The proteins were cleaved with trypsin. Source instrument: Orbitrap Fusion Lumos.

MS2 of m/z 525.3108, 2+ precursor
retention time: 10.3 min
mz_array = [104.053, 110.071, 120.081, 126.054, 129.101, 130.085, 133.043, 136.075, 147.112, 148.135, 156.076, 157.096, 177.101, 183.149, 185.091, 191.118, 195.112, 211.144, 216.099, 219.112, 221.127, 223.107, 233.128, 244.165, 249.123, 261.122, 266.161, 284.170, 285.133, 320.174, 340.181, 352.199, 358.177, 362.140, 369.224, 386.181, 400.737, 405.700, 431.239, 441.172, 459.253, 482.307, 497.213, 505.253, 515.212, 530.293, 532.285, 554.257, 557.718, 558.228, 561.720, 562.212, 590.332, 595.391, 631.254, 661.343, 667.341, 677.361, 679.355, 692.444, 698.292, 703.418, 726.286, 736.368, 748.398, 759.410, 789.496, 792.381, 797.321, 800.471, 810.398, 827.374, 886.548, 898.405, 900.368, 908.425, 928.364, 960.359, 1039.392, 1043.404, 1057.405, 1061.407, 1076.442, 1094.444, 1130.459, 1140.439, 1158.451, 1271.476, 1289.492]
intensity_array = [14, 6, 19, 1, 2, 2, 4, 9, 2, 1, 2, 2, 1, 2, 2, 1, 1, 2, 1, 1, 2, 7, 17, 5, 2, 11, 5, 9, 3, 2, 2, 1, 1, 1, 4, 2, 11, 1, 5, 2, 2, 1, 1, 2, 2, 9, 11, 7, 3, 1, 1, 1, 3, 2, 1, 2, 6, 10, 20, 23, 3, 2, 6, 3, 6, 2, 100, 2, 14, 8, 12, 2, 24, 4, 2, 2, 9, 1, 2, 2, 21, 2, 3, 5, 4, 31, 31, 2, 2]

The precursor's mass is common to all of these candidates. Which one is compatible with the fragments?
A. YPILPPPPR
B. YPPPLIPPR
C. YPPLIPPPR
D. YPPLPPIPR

B fits best. For the b and y ions, the match counts are 4 for A, 8 for B, 6 for C and 6 for D.

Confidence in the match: 99%
Identified fragments:
| m/z | ion |
|---|---|
| 789.496 | y7 |
| 886.548 | y8 |
| 692.444 | y6 |
| 233.128 | a2 |
| 261.122 | b2 |
| 136.075 | immonium Y |
| 369.224 | y3 |
| 595.391 | y5 |
| 482.307 | y4 |
| 352.199 | y3-NH3 |
| 358.177 | b3 |